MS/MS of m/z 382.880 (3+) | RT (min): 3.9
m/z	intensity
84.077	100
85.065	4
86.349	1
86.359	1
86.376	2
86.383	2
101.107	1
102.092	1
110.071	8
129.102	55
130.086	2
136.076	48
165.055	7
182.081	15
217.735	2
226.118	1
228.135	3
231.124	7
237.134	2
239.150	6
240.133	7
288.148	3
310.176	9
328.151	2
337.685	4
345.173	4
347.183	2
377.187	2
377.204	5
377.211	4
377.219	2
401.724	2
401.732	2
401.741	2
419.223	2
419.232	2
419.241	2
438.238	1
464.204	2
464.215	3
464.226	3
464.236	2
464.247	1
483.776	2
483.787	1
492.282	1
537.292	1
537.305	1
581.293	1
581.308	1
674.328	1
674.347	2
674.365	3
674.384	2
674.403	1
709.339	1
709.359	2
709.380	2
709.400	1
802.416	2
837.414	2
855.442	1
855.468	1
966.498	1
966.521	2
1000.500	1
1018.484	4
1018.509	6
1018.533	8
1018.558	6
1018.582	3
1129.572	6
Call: KTDKHVQKY
Confidence: 0.99
Bonds covered: 7 of 8; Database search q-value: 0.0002; Source protein: Zinc finger homeobox protein 3 (ZFHX3, Q15911); Protein positions: 1004-1012; Protein's organism: Homo sapiens; Precursor neutral mass: 1145.618 Da; Stretches of unproven order: T2-D3
Peak labels: a1 at 101.107, immonium H at 110.071, immonium Y at 136.076, y1 at 182.081, b4-H2O 2+ at 228.135, y2 at 310.176, b3-NH3 at 328.151, y5 2+ at 337.685, b3 at 345.173, precursor-NH3 3+ at 377.204, y6 2+ at 401.732, b7 2+ at 419.232, y3 at 438.238, y4 at 537.305, y5 at 674.365, b6 at 709.400, y8 at 1018.533

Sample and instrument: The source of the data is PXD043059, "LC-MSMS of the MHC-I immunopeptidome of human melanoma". The sample under study is from Homo sapiens. Experimental condition: extract: MHC class I immunoprecipitated peptides. Data were acquired on peptides that had not been treated with a protease. Instrument of acquisition: orbitrap.